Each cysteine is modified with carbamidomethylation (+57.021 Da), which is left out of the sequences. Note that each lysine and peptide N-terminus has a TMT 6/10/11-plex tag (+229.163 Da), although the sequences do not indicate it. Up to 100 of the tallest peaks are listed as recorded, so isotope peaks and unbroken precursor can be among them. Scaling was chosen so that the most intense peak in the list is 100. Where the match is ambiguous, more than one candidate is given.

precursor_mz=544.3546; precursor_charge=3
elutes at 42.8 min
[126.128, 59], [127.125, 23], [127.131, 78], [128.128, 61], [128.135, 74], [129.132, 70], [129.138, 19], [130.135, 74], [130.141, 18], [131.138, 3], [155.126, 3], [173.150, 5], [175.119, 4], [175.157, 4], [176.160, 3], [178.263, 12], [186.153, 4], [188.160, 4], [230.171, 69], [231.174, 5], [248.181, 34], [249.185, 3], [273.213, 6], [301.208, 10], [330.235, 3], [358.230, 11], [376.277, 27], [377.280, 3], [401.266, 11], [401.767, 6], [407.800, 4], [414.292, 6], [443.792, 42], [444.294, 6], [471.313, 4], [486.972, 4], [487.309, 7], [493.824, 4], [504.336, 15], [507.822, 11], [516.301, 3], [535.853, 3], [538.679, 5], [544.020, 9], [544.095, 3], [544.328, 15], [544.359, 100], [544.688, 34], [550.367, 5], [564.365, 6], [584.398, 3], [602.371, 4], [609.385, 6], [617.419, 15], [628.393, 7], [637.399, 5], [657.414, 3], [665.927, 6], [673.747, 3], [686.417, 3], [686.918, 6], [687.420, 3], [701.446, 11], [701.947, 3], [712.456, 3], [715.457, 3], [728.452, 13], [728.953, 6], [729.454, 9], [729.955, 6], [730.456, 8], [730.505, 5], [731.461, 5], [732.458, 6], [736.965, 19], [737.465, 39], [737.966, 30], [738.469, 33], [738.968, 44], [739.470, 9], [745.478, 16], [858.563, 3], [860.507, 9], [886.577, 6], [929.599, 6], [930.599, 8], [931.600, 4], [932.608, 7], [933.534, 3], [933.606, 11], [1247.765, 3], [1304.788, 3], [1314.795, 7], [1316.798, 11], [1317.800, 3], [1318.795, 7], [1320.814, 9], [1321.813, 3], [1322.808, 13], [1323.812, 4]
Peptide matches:
* AIKDQLQK (prob. 99%)
Modified residues: only the fixed ones
Formula: C65[13C]12H134N15[15N]3O19
Monoisotopic mass: 1630.0386 Da
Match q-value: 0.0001
Neutral mass: 1630.042 Da
Residues the ladder does not order: none
Labelled peaks:
  127.131 reporter ion
  128.135 reporter ion
  130.135 reporter ion
  129.132 reporter ion
  230.171 tag ion
  128.128 reporter ion
  126.128 reporter ion
  443.792 b4++
  376.277 y1
  127.125 reporter ion
  129.138 reporter ion
  130.141 reporter ion
  745.478 y4
  504.336 y2
  617.419 y3
  728.452 y4-NH3
  507.822 b5++
  301.208 b1
  729.454 y4-NH3 13C
  860.507 y5
  730.456 y4-NH3 13C2
  628.393 b7++
  487.309 y2-NH3
  609.385 y6++
  444.294 b4++ 13C
  564.365 b6++
  665.927 y7++
  273.213 a1
  414.292 b2
  886.577 b4
  231.174 tag ion 13C
  538.679 precursor-NH3+++
  731.461 y4-NH3 13C3
  131.138 reporter ion
  377.280 y1 13C
  657.414 y7-NH3++

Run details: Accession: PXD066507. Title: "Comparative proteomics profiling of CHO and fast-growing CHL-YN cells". The origin of the sample is Cricetulus griseus. Sample conditions: tmt channels: CHO-K1-IgG cells, CHL-YN-IgG cells, lung tissue (triplicates); fraction: 24. The enzyme used for digestion was trypsin. Instrument = Orbitrap Fusion Lumos; fragmentation = HCD.